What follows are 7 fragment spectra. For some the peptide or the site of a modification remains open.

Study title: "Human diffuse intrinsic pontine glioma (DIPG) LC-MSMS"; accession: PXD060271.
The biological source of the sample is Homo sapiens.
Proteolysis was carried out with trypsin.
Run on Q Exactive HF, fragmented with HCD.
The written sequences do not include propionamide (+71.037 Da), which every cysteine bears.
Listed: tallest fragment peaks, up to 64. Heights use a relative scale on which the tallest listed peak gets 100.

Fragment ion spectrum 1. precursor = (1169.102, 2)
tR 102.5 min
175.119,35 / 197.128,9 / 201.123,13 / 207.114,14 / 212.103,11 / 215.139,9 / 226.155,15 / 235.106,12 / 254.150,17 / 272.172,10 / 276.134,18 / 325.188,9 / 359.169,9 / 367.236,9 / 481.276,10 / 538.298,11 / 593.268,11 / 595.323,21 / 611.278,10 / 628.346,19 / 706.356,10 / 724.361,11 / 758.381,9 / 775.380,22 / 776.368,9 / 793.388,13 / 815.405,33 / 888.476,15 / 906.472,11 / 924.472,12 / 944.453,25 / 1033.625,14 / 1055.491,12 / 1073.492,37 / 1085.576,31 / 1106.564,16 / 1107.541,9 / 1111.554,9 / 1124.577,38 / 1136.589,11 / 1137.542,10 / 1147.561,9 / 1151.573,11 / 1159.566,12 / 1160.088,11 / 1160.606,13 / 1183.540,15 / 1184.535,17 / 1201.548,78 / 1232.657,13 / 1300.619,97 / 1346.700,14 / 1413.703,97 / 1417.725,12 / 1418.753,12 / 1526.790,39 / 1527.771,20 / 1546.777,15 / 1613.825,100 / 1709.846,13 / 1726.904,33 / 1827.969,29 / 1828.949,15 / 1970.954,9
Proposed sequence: SFFQTLSLLVQEEGYGSLYR
Confidence in the match: 0.99
Monoisotopic mass: 2336.1689 Da
Cleavages seen: 15 of 19
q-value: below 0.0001
Neutral mass: 2336.189 Da
What each peak is:
175.119,35 "y1" / 197.128,9 "int TL-H2O" / 201.123,13 "int LS" / 207.114,14 "a2" / 212.103,11 "?" / 215.139,9 "int TL" / 226.155,15 "?" / 235.106,12 "b2" / 254.150,17 "?" / 272.172,10 "?" / 276.134,18 "int FQ" / 325.188,9 "?" / 359.169,9 "?" / 367.236,9 "?" / 481.276,10 "?" / 538.298,11 "y4" / 593.268,11 "b5-H2O" / 595.323,21 "y5" / 611.278,10 "b5" / 628.346,19 "?" / 706.356,10 "b6-H2O" / 724.361,11 "b6" / 758.381,9 "y6" / 775.380,22 "?" / 776.368,9 "?" / 793.388,13 "b7-H2O" / 815.405,33 "y7" / 888.476,15 "?" / 906.472,11 "b8-H2O" / 924.472,12 "b8" / 944.453,25 "y8" / 1033.625,14 "?" / 1055.491,12 "y9-H2O" / 1073.492,37 "y9" / 1085.576,31 "?" / 1106.564,16 "?" / 1107.541,9 "?" / 1111.554,9 "?" / 1124.577,38 "?" / 1136.589,11 "?" / 1137.542,10 "?" / 1147.561,9 "?" / 1151.573,11 "?" / 1159.566,12 "?" / 1160.088,11 "parent-H2O^2" / 1160.606,13 "?" / 1183.540,15 "y10-H2O" / 1184.535,17 "y10-NH3" / 1201.548,78 "y10" / 1232.657,13 "?" / 1300.619,97 "y11" / 1346.700,14 "?" / 1413.703,97 "y12" / 1417.725,12 "?" / 1418.753,12 "?" / 1526.790,39 "y13" / 1527.771,20 "?" / 1546.777,15 "?" / 1613.825,100 "y14" / 1709.846,13 "y15-NH3" / 1726.904,33 "y15" / 1827.969,29 "y16" / 1828.949,15 "?" / 1970.954,9 "?"

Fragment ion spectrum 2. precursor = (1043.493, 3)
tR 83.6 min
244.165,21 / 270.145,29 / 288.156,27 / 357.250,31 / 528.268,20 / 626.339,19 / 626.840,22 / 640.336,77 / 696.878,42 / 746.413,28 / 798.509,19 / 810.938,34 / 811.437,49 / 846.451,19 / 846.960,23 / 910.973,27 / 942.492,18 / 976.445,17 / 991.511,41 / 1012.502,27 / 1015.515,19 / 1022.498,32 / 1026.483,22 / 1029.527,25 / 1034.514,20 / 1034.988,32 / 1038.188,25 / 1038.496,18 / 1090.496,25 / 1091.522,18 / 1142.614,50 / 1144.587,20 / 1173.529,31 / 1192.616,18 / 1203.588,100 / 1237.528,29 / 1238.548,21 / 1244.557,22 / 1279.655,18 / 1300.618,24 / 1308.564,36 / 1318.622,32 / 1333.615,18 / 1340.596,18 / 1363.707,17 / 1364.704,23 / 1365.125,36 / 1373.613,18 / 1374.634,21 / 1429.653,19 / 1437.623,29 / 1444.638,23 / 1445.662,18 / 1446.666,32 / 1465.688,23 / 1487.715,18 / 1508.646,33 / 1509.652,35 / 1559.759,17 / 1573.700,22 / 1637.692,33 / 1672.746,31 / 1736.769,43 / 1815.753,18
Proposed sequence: not identified
Neutral mass: 3127.457 Da

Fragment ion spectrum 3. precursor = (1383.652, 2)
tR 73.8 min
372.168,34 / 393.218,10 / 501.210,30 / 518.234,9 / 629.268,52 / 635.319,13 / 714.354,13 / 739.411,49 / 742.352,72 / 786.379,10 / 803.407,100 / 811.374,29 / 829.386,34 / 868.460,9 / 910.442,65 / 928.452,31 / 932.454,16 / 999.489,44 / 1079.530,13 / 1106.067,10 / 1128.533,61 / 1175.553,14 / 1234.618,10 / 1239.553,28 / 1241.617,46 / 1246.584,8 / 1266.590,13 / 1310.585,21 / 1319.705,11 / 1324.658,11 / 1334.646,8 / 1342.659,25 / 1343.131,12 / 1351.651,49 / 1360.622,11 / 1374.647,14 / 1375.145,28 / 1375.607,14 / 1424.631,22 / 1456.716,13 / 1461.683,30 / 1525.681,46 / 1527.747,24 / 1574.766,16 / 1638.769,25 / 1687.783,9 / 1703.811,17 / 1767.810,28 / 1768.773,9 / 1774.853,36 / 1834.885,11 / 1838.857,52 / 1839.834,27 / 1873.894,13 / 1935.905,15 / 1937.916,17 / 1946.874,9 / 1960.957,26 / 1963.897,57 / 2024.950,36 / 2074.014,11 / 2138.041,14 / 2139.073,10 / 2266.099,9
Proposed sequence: no peptide assigned
Neutral mass: 2765.289 Da

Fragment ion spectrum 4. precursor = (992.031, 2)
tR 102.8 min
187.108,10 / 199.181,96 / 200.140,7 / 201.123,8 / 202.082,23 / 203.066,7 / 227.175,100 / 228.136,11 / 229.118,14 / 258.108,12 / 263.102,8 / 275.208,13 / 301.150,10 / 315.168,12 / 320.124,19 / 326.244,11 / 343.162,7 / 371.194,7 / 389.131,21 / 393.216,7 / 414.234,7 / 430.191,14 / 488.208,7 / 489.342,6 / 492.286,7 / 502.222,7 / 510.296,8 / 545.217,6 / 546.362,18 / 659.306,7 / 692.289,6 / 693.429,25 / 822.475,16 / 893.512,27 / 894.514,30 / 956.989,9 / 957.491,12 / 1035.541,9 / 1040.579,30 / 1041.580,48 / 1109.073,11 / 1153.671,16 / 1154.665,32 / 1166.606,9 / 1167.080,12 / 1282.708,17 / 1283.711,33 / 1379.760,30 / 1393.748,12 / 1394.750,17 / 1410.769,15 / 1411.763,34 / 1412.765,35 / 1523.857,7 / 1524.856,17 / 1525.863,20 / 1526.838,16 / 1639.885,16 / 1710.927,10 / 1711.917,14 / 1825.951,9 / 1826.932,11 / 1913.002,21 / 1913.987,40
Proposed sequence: DLVEFPADDLELLLQPR
Confidence in the match: 0.50
Runners-up: none of these - 0.50
Neutral mass: 1982.047 Da
What each peak is:
187.108,10 "?" / 199.181,96 "?" / 200.140,7 "?" / 201.123,8 "a2" / 202.082,23 "?" / 203.066,7 "?" / 227.175,100 "?" / 228.136,11 "?" / 229.118,14 "b2" / 258.108,12 "?" / 263.102,8 "?" / 275.208,13 "?" / 301.150,10 "?" / 315.168,12 "?" / 320.124,19 "?" / 326.244,11 "?" / 343.162,7 "?" / 371.194,7 "?" / 389.131,21 "?" / 393.216,7 "?" / 414.234,7 "?" / 430.191,14 "?" / 488.208,7 "?" / 489.342,6 "?" / 492.286,7 "?" / 502.222,7 "?" / 510.296,8 "?" / 545.217,6 "?" / 546.362,18 "?" / 659.306,7 "?" / 692.289,6 "?" / 693.429,25 "?" / 822.475,16 "?" / 893.512,27 "?" / 894.514,30 "?" / 956.989,9 "?" / 957.491,12 "?" / 1035.541,9 "?" / 1040.579,30 "?" / 1041.580,48 "?" / 1109.073,11 "?" / 1153.671,16 "?" / 1154.665,32 "?" / 1166.606,9 "?" / 1167.080,12 "?" / 1282.708,17 "y11" / 1283.711,33 "?" / 1379.760,30 "y12" / 1393.748,12 "?" / 1394.750,17 "?" / 1410.769,15 "?" / 1411.763,34 "?" / 1412.765,35 "?" / 1523.857,7 "?" / 1524.856,17 "?" / 1525.863,20 "?" / 1526.838,16 "y13" / 1639.885,16 "?" / 1710.927,10 "?" / 1711.917,14 "?" / 1825.951,9 "?" / 1826.932,11 "?" / 1913.002,21 "?" / 1913.987,40 "?"

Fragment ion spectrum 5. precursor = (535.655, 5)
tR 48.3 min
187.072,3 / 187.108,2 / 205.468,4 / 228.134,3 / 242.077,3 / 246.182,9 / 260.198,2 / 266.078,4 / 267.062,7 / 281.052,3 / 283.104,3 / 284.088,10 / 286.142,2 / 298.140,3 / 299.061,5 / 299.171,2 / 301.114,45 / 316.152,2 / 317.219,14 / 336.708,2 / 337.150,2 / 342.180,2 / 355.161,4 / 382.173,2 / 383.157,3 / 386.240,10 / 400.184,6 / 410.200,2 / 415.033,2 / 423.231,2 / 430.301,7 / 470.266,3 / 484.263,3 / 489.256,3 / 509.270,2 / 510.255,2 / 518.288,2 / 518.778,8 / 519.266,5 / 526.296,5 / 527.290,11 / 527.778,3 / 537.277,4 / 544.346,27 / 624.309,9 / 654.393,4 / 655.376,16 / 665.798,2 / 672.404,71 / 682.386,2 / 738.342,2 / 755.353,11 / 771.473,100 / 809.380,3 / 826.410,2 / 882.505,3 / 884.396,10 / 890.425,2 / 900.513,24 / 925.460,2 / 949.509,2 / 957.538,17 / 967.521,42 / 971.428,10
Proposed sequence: unidentified
Neutral mass: 2673.239 Da

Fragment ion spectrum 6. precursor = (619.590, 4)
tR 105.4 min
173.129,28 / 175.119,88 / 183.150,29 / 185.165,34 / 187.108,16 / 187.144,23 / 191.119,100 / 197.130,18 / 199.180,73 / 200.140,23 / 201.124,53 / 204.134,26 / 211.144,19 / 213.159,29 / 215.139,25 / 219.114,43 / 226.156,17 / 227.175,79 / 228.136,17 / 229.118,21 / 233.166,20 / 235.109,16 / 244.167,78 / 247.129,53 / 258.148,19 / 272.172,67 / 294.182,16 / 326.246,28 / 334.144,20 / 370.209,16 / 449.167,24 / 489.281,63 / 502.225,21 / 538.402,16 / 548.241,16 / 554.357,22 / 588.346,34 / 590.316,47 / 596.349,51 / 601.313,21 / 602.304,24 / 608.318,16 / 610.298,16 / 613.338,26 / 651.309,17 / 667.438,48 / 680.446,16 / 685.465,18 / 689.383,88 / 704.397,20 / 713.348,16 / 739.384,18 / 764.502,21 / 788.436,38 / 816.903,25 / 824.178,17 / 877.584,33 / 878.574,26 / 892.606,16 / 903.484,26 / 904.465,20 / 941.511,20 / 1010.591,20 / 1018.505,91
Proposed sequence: no peptide assigned
Neutral mass: 2474.331 Da

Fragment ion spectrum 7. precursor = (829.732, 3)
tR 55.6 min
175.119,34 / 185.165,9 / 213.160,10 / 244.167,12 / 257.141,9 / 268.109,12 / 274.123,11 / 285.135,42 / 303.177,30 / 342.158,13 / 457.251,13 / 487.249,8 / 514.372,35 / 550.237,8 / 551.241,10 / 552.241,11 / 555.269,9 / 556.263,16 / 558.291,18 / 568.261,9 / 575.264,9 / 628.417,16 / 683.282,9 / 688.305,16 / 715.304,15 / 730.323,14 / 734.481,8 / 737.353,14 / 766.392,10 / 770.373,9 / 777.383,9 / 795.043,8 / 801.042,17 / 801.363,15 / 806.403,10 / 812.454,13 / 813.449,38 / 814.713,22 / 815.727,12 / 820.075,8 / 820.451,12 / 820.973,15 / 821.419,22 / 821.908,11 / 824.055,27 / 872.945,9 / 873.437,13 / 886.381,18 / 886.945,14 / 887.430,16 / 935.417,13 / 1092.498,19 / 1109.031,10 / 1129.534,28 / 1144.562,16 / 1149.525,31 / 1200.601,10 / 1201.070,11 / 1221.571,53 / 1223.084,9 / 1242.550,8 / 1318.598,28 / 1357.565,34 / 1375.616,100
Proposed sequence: unidentified
Neutral mass: 2486.174 Da